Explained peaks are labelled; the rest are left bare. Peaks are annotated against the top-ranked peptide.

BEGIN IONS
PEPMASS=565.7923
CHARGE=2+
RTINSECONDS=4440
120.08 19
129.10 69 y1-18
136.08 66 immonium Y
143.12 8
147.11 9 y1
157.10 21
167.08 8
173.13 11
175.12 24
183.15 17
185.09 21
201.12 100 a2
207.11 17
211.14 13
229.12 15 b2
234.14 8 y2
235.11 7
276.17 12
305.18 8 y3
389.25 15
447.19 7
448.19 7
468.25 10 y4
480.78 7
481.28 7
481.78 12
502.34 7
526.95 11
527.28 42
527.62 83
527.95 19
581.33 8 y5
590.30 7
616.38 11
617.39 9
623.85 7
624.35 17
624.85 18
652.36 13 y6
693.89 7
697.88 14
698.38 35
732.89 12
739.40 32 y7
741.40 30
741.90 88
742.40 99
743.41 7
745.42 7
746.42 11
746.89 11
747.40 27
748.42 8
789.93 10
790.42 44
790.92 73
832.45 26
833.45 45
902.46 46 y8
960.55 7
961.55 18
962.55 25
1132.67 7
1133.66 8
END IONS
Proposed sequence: DIYSALYASK (confidence 0.99)
Elemental formula: C52H79N11O17
Error: +4.0 ppm
Explained intensity: 26%
Bonds covered: 8 of 9
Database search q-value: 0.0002
Order taken from the database: D1-I2

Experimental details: Enzyme: trypsin. Note that the data were acquired on Orbitrap Exploris 480 with HCD fragmentation.